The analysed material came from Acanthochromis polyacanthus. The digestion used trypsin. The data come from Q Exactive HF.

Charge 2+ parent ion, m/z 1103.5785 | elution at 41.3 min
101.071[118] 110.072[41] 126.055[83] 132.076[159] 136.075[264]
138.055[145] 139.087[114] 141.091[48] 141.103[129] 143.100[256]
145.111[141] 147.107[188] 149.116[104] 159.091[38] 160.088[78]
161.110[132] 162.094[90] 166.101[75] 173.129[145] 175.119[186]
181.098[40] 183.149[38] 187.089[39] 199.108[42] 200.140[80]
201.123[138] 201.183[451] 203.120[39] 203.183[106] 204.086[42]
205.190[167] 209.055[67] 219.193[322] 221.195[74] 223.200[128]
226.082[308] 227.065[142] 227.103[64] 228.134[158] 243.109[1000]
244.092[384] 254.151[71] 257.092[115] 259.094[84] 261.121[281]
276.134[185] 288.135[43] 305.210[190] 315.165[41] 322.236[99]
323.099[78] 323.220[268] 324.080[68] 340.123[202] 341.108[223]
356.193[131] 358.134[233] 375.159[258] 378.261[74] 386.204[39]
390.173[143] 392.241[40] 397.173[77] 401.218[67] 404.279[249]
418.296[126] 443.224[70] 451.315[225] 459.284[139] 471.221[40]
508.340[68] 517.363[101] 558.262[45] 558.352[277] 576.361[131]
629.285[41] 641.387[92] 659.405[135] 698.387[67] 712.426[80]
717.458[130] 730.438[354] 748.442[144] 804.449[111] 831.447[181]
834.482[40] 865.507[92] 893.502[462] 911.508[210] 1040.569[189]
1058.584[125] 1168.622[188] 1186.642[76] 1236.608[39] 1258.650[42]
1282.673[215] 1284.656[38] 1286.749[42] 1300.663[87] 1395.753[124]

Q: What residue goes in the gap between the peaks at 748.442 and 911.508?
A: It works out to 163.066, which fits tyrosine (Y) (residue mass 163.063).

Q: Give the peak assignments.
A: 261.121 [y2 +QN] | 375.159 [y3 +N] | 576.361 [b3 +[iTRAQ8plex]-TAV] | 748.442 [b5 +TA] | 911.508 [b6 +Y] | 1058.584 [b7 +F] | 1186.642 [b8 +Q] | 1300.663 [b9 +N] | 243.109 [y2-H2O] | 244.092 [y2-NH3] | 358.134 [y3-NH3] | 471.221 [y4-NH3] | 558.262 [y5-NH3] | 629.285 [y6-NH3] | 459.284 [b2-H2O] | 558.352 [b3-H2O] | 659.405 [b4-H2O] | 730.438 [b5-H2O] | 893.502 [b6-H2O] | 1040.569 [b7-H2O] | 1168.622 [b8-H2O] | 1282.673 [b9-H2O] | 1395.753 [b10-H2O] | 378.261 [a1] | 315.165 [internal SLN] | 356.193 [internal QNL] | 386.204 [internal ASLN] | 390.173 [internal FQN] | 443.224 [internal SLNQ] | 101.071 [Imm-Q] | 136.075 [Imm-Y] | 305.210 [whole tag]

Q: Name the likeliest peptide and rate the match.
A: [iTRAQ8plex]-TAVTAYFQNLFASLNQN (confidence 0.99)

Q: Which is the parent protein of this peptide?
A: Apolipoprotein A-I-1-like (A0A3Q1F658), residues 218 to 234.

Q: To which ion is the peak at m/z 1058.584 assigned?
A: The peak at m/z 1058.584 comes from b7, that is, the first 7 residues (TAVTAYF), charge 1+.

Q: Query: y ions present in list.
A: y2 and y3.

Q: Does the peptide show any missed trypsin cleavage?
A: None.